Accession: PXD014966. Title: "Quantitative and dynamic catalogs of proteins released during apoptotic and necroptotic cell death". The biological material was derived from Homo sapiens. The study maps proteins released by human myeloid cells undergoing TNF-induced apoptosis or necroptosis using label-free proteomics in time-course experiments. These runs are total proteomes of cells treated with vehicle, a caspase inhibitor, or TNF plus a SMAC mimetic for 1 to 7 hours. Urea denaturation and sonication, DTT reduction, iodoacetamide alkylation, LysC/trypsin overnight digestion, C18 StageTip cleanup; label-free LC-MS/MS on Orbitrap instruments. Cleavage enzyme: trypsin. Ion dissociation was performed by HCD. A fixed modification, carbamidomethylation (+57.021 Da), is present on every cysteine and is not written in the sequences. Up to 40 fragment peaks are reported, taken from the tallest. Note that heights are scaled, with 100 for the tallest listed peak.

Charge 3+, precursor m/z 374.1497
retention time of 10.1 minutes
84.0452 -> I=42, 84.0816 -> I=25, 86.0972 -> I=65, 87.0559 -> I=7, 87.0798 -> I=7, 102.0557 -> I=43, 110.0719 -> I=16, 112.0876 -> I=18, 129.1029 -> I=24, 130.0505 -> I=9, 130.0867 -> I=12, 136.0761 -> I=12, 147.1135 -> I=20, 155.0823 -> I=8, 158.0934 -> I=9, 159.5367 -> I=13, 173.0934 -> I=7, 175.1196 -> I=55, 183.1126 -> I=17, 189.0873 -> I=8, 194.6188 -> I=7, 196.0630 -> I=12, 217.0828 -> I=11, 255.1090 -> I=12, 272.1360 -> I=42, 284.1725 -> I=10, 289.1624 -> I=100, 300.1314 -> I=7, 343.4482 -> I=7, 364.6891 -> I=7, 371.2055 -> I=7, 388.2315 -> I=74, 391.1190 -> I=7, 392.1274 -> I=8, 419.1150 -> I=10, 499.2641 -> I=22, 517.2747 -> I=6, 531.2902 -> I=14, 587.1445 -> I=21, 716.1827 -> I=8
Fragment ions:
Imm-E-H2O 84.05
Imm-L/I 86.10
Imm-N 87.06
Imm-E 102.06
Imm-H 110.07
Imm-R-NH3 112.09
y1-NH3 158.09
y1 175.12
y3++ 194.62
y2-NH3 272.14
y2 289.16
y3-NH3 371.21
y3 388.23
y4-H2O 499.26
y4 517.27
b5-NH3 587.14
b6-NH3 716.18
Peptide call: INHEGEVNR + an iron(III) ion in place of three protons (+52.911 Da) (site open)
ID confidence: 90%
Measured neutral mass: 1119.427 Da